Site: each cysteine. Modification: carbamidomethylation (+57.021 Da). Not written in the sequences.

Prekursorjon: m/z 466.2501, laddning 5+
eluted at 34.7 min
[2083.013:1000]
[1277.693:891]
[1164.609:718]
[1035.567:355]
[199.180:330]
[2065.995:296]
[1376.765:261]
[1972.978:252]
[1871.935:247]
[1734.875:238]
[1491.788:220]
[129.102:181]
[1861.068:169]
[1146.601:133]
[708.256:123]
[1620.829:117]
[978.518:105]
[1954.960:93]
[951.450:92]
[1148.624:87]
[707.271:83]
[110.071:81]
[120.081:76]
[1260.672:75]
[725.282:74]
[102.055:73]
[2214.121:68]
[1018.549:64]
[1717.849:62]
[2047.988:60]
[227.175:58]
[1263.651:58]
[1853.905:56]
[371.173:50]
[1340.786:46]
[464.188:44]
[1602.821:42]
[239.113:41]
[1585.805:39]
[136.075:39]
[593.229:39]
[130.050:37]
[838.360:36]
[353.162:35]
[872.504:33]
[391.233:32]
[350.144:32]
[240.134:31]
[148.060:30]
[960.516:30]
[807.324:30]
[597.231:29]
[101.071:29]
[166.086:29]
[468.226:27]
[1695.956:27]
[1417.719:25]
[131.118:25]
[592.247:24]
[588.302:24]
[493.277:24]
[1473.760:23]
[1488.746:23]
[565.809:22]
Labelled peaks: {"101.071": "Imm-Q", "102.055": "Imm-E", "110.071": "Imm-H", "130.050": "y1-H2O", "136.075": "Imm-Y", "148.060": "y1", "199.180": "a2", "227.175": "b2", "239.113": "int TH", "872.504": "y7", "951.450": "b8", "1018.549": "y8-NH3", "1035.567": "y8", "1164.609": "y9", "1260.672": "y10-NH3", "1277.693": "y10", "1376.765": "y11", "1491.788": "y12", "1602.821": "y13-H2O", "1620.829": "y13", "1717.849": "y14-NH3", "1734.875": "y14", "1853.905": "y15-H2O", "1871.935": "y15", "1954.960": "y16-H2O", "1972.978": "y16", "2083.013": "y17-H2O", "2214.121": "y18"}
Ranked matches:
* LIQTHNEDVLEYKRRNGLE 99%
Modifications: none; Chemical formula: C100H163N31O33; Precursor mass error: +4.8 ppm; Bonds covered: 13 of 18; Source protein: NADH dehydrogenase [ubiquinone] 1 subunit C1, mitochondrial (Ndufc1, Q9CQY9); Position in protein: 58-76; Organism: Mus musculus; Stretches of unproven order: K13-L18

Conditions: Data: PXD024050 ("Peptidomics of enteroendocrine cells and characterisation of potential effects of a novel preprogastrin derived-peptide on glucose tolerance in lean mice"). Species sampled: Mus musculus. Keep in mind that nobody digested this sample with a protease before measuring it. Analysis was carried out on Q Exactive.